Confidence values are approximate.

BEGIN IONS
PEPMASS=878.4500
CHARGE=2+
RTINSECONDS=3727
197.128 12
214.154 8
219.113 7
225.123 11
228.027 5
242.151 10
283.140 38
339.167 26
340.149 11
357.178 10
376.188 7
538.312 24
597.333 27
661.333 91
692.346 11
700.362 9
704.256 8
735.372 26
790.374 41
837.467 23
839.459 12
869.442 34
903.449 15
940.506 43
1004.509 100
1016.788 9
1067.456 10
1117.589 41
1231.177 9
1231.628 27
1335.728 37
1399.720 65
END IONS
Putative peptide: QLDPANITLEPM(+15.99)EIR (almost certain)
Formula: C75H126N20O26S; Calculated monoisotopic mass: 1754.8873 Da; Precursor error: -1.0 ppm; Intensity explained: 84%; Protein: Lysosomal alpha-mannosidase (MAN2B1, O00754); Protein positions: 984-998; Organism: Homo sapiens; Measured neutral mass: 1754.885 Da
Identified fragments: 214.154 = a2, 225.123 = b2-NH3, 242.151 = b2, 283.140 = int(PAN), 339.167 = b3-H2O, 340.149 = b3-NH3, 357.178 = b3, 597.333 = y5-CH4SO, 661.333 = y5, 700.362 = y12++, 735.372 = b7-NH3, 790.374 = y6, 839.459 = y7-CH4SO, 869.442 = p-H2O++, 903.449 = y7, 940.506 = y8-CH4SO, 1004.509 = y8, 1117.589 = y9, 1231.628 = y10, 1335.728 = y12-CH4SO, 1399.720 = y12

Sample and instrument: In terms of species, the sample is from Homo sapiens. Exosomes/extracellular vesicles isolated from AML blast culture supernatants; proteins digested and analysed by LC-MS/MS on a Q Exactive. Sample details: material: exosomes (extracellular vesicles) from AML blasts; clinical group: acute myeloid leukemia; method: LC-MS/MS, Q Exactive. Note that fragmentation was by HCD.